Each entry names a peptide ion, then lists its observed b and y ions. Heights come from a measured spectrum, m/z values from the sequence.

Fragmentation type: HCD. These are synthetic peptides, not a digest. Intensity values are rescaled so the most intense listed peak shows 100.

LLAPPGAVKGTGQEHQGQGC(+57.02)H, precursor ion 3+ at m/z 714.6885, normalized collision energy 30
156.08  35.70 y1
187.07  3.48 y3 2+
227.18  78.34 b2
298.21  13.95 b3
316.11  6.40 y2
373.13  11.16 y3
395.27  2.79 b4
412.17  9.64 y7 2+
476.69  2.25 y8 2+
501.19  1.91 y4
558.21  22.80 y5
648.26  9.95 y12 2+
686.27  7.93 y6
712.31  12.84 y13 2+
761.84  6.33 y14 2+
797.36  8.02 y15 2+
823.33  11.40 y7
825.87  20.44 y16 2+
874.40  100.00 y17 2+
922.93  86.91 y18 2+
952.37  2.00 y8
958.45  29.27 y19 2+
1014.99  2.08 y20 2+
1137.45  2.35 y10
1238.50  1.96 y11
1295.52  10.73 y12
1423.61  5.73 y13
1747.79  2.39 y17

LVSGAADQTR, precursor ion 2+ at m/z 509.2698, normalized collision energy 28
175.12  1.05 y1
213.16  29.83 b2
276.17  1.14 y2
300.19  3.77 b3
331.17  1.41 y6 2+
403.19  6.35 y8 2+
404.23  3.53 y3
452.73  2.35 y9 2+
519.25  6.16 y4
590.29  10.99 y5
661.33  4.36 y6
718.35  12.46 y7
805.38  100.00 y8
904.45  3.62 y9

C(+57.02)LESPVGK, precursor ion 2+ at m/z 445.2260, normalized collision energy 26
147.11  4.98 y1
200.63  0.43 y4 2+
204.13  25.98 y2
274.12  25.63 b2
303.20  3.07 y3
365.21  0.59 y7 2+
400.26  28.83 y4
403.16  11.19 b3
487.29  35.84 y5
490.20  4.91 b4
587.25  1.55 b5
616.33  100.00 y6
686.32  1.94 b6
729.41  17.74 y7
743.34  1.34 b7

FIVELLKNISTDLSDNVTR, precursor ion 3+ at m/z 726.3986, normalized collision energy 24
175.12  12.12 y1
261.16  47.19 b2
276.17  10.33 y2
360.23  9.37 b3
375.24  5.35 y3
402.71  9.34 y7 2+
460.23  5.41 y8 2+
479.29  9.89 b8 2+
489.27  17.53 b4
489.28  17.53 y4
510.75  15.31 y9 2+
535.83  6.68 b9 2+
579.35  12.38 b10 2+
602.35  16.25 b5
604.30  29.79 y5
687.39  54.79 b12 2+
691.34  100.00 y6
731.88  14.95 y13 2+
743.93  12.13 b13 2+
787.45  14.37 b14 2+
788.42  23.36 y14 2+
804.42  31.01 y7
844.96  9.91 b15 2+
844.96  9.91 y15 2+
909.48  26.22 y16 2+
951.51  14.03 b17 2+
957.58  11.79 b8
959.02  79.59 y17 2+
1015.56  12.23 y18 2+
1020.50  22.69 y9
1070.66  11.53 b9
1107.53  14.61 y10

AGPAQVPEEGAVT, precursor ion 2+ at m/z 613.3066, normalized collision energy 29
120.07  38.57 y1
129.07  1.63 b2
219.13  38.89 y2
226.12  11.58 b3
297.16  32.40 b4
347.19  0.99 y4
425.21  38.21 b5
476.24  3.80 y5
524.28  86.62 b6
605.28  1.15 y6
621.34  2.87 b7
702.33  56.45 y7
750.38  5.73 b8
801.40  9.06 y8
879.42  9.96 b9
936.44  42.70 b10
1007.48  100.00 b11
1106.55  8.24 b12

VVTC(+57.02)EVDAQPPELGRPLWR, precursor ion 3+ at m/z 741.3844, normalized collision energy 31
175.12  14.99 y1
199.14  34.96 b2
300.19  8.09 b3
392.73  1.37 y6 2+
449.27  5.89 y7 2+
460.22  1.89 b4
513.80  1.19 y8 2+
562.32  5.13 y9 2+
571.34  9.46 y4
589.27  5.88 b5
610.85  100.00 y10 2+
674.88  16.75 y11 2+
688.33  1.17 b6
710.40  99.46 y12 2+
767.91  81.40 y13 2+
817.44  63.09 y14 2+
881.97  63.67 y15 2+
897.54  4.05 y7
961.98  38.01 y16 2+
1012.50  76.07 y17 2+
1062.04  5.79 y18 2+
1123.64  2.24 y9
1220.69  4.65 y10

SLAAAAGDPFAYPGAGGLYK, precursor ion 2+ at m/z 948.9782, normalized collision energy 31
147.11  2.70 y1
201.12  20.65 b2
272.16  43.80 b3
310.18  4.69 y2
343.20  29.25 b4
414.23  22.92 b5
423.26  1.45 y3
480.28  3.08 y4
485.27  7.66 b6
537.30  10.69 y5
542.29  2.65 b7
608.34  4.32 y6
620.82  5.21 y12 2+
657.32  7.33 b8
665.36  3.92 y7
762.41  100.00 y8
813.40  0.83 y17 2+
901.44  1.97 b10
925.48  25.39 y9
972.48  1.75 b11
996.51  11.63 y10
1135.54  1.13 b12
1143.58  3.92 y11
1240.64  56.79 y12
1355.66  5.61 y13
1412.68  17.13 y14
1483.72  10.99 y15
1554.76  5.16 y16
1625.80  1.25 y17

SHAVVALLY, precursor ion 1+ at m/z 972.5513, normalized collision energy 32
225.10  40.55 b2
296.14  100.00 b3
395.20  89.60 b4
494.27  46.44 b5
565.31  88.67 b6
678.39  42.38 b7
791.48  13.45 b8